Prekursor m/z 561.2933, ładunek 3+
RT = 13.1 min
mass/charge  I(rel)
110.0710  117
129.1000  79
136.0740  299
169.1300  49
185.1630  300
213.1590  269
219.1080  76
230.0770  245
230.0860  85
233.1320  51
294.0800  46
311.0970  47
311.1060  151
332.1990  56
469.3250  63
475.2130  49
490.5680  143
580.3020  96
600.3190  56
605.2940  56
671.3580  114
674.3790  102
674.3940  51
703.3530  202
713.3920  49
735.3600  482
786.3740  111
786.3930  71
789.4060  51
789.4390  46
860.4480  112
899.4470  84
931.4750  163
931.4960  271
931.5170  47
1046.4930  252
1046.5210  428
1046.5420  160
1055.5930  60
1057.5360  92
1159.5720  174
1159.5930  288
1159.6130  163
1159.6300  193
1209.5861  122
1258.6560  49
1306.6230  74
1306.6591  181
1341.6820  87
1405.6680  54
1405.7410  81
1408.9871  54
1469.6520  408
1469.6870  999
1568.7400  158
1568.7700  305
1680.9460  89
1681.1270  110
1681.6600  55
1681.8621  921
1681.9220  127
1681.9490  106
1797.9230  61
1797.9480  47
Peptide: IVYM[Oxidation]IDAADREKIE
Estimated probability: 0.99
Modifications: oxidation on M4 | Elemental formula: C73H120N18O25S | Monoisotopic mass: 1680.8393 Da | Error: +11.2 ppm | Explained intensity: 51% | Bonds covered: 9 of 13 | From protein: ADP-ribosylation factor-like protein 8B (ARL8B, Q9NVJ2) | Location: 92-105 | Taxon: Homo sapiens | Measured neutral mass: 1680.858 Da | Residues whose order the peaks leave open: R10-E14
Marked peaks:
ion	m/z
imm. Y	136.07
a2	185.16
b2	213.16
y12^3	490.57
y10^2	580.30
y5	674.38
y12-CH4SO^2	703.35
y12^2	735.36
y6	789.41
y7	860.45
y8	931.48
y9	1046.52
y10	1159.59
y11	1306.62
y12	1469.69
y13	1568.77
p	1681.86

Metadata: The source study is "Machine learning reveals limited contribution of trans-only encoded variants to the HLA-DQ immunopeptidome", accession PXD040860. Organism(s): Homo sapiens. Recorded for this sample: run type: fraction series; strain: IHW09061; material: HLA-homozygous B lymphoblastoid cells; medium: RPMI with 15% fetal bovine serum and sodium pyruvate; extract: HLA-DQ-bound peptides (SPVL3 antibody affinity eluate); fraction: RP-HPLC fraction 21. No enzymatic digestion preceded the measurement of these peptides. The data come from TripleTOF 5600.